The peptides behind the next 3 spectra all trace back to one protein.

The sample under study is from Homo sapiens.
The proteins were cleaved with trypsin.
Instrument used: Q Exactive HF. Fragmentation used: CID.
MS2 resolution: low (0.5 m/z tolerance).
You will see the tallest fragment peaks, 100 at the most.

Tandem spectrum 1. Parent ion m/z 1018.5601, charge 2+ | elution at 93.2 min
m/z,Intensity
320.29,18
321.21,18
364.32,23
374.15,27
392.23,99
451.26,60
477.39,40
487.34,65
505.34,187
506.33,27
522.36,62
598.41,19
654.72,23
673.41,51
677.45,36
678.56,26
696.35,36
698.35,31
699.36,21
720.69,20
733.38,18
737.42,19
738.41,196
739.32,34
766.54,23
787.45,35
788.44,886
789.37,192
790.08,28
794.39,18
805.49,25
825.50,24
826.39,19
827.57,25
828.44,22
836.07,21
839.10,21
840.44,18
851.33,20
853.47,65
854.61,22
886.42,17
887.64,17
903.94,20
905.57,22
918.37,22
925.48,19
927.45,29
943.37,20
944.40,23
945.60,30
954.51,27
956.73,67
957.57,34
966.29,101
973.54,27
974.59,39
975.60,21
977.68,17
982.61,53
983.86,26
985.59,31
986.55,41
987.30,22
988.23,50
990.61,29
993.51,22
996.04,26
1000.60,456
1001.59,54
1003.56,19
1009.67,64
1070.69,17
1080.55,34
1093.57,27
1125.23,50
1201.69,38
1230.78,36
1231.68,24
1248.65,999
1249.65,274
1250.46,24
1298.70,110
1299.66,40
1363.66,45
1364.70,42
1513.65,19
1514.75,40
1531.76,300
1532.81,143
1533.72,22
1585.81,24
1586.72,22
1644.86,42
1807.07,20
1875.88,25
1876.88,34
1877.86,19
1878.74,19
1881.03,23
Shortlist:
  [TMTpro]-SIPADPANLDSEAK[TMTpro] (prob. 99%)
Assigned peaks:
364.32	a1+
392.23	b1+
451.26	y1+
477.39	a2+
487.34	b2-H2O+
505.34	b2+
506.33	b2+ M+1
522.36	y2+
673.41	b4+
738.41	y4+
739.32	y4+ M+1
766.54	y12++
788.44	b5+
789.37	b5+ M+1
853.47	y5+
854.61	y5+ M+1
1009.67	parent-H2O++
1080.55	y7+
1248.65	y9+
1249.65	y9+ M+1
1298.70	b10+
1299.66	b10+ M+1
1363.66	y10+
1364.70	y10+ M+1
1531.76	y12+
1532.81	y12+ M+1
1585.81	b13+
1586.72	b13+ M+1
1644.86	y13+

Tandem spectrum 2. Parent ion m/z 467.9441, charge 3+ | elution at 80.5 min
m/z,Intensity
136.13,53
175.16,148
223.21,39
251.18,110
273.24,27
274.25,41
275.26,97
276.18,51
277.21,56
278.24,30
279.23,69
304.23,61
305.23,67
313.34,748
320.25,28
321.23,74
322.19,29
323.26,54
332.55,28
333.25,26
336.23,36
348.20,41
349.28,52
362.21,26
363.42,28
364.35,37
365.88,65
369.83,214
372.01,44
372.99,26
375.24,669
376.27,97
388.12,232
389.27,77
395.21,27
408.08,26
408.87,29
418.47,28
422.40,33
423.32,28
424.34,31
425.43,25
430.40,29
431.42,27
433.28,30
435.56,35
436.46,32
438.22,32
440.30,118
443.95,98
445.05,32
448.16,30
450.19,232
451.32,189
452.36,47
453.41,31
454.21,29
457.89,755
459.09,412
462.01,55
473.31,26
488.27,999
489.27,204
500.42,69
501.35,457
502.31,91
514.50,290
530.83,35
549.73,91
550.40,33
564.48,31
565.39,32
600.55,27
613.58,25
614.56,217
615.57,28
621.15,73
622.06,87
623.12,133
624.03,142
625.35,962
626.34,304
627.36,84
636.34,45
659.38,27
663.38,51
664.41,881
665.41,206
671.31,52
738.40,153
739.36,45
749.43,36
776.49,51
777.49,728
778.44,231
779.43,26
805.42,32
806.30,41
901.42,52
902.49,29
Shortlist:
  [TMTpro]-PVYIHLAER (prob. 99%)
Assigned peaks:
136.13	immonium Y
175.16	y1+
251.18	b2++
313.34	y5++
369.83	y6++
375.24	y3+
376.27	y3+ M+1
457.89	b5++
473.31	a2+
488.27	y4+
489.27	y4+ M+1
501.35	b2+
502.31	b2+ M+1
514.50	b6++
549.73	b7++
614.56	b8++
625.35	y5+
626.34	y5+ M+1
664.41	b3+
665.41	b3+ M+1
738.40	y6+
739.36	y6+ M+1
777.49	b4+
778.44	b4+ M+1
901.42	y7+
902.49	y7+ M+1

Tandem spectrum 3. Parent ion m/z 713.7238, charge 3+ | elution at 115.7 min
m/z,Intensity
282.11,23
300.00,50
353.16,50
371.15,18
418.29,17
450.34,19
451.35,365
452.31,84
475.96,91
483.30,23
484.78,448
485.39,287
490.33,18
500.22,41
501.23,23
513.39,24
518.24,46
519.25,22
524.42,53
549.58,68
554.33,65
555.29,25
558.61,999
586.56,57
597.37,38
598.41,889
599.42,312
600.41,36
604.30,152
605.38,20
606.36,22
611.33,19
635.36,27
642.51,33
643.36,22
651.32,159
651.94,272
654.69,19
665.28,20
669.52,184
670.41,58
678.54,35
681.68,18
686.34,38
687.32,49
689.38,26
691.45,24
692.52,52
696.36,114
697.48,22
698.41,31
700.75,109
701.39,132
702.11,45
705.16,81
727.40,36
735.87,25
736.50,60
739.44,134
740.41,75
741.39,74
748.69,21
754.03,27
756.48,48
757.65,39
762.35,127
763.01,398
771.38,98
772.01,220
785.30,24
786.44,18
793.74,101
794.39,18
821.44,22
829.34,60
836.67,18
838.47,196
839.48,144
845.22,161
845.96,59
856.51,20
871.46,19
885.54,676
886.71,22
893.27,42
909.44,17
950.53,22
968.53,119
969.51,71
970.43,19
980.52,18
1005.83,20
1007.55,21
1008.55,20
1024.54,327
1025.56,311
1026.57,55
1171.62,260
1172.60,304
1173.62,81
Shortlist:
  IIQQAGQVWFPDSAFK[TMTpro] (prob. 99%)
Assigned peaks:
451.35	y1+
452.31	y1+ M+1
483.30	b4+
484.78	y6++
554.33	b5+
555.29	b5+ M+1
558.61	y7++
598.41	y2+
599.42	y2+ M+1
611.33	b6+
651.32	y8++
669.52	y3+
670.41	y3+ M+1
700.75	y9++
735.87	b13++
739.44	b7+
740.41	b7+ M+1
756.48	y4+
762.35	b14-H2O++
771.38	b14++
793.74	y11++
838.47	b8+
845.22	b15++
871.46	y5+
950.53	y6-H2O+
968.53	y6+
969.51	y6+ M+1
1007.55	b9-NH3+
1024.54	b9+
1171.62	b10+

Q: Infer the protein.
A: Acetyl-CoA carboxylase 1 (ACACA, Q13085).